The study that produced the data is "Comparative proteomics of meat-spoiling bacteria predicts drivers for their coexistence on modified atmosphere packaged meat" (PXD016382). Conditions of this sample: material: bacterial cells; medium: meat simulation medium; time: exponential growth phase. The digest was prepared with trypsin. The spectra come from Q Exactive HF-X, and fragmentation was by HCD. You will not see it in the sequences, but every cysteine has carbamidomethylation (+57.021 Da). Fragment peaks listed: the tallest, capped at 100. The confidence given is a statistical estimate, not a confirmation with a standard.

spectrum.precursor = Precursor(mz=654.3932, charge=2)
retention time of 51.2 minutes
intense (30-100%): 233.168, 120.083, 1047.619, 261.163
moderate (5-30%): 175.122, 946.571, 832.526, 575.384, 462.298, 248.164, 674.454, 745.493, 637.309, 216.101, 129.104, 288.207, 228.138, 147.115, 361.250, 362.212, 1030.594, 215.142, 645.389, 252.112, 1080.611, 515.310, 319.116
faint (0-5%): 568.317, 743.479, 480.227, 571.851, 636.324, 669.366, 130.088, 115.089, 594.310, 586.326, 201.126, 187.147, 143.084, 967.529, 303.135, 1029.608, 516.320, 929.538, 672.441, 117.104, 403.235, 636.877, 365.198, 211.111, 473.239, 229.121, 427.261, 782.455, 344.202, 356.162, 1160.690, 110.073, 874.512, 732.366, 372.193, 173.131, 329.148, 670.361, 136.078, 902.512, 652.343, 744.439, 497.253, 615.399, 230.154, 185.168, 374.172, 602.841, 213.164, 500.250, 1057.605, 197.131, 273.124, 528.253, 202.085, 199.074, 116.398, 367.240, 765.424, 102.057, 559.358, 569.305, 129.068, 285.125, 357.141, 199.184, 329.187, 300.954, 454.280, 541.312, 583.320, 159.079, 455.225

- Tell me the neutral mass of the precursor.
  1306.772 Da. Working: subtract the proton mass 1.00728 from the m/z, then multiply by 2.

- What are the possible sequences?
  1. FLTNSAVLTITK (0.99)

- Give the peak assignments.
  y1 147.115, y2 248.164, y3 361.250, y4 462.298, y5 575.384, y6 674.454, y7 745.493, y8 832.526, y9 946.571, y10 1047.619, b2 261.163, b3 362.212, y1-H2O 129.104, y1-NH3 130.088, y2-H2O 230.154, y9-NH3 929.538, y10-H2O 1029.608, y10-NH3 1030.594, y10-H2O^2 515.310, y11-H2O^2 571.851, b3-H2O 344.202, a2 233.168, p-H2O^2 645.389, internal SA 159.079, internal VL-CO 185.168, internal LT-CO 187.147, internal LT-H2O 197.131, internal NS 202.085, internal VL 213.164, internal LT 215.142, internal TN 216.101, internal NSA 273.124, internal TNS-H2O 285.125, internal TNS 303.135, internal LTN 329.187, internal NSAV 372.193, internal TNSA 374.172, immonium F 120.083
Probable co-eluting peptide: AAEDLEKEGISAEVIDLR, 3+, precursor 653.35. Ions: b2 143.084, y1 175.122, y2 288.207, y3 403.235, y4 516.320, y6 744.439, y8 902.512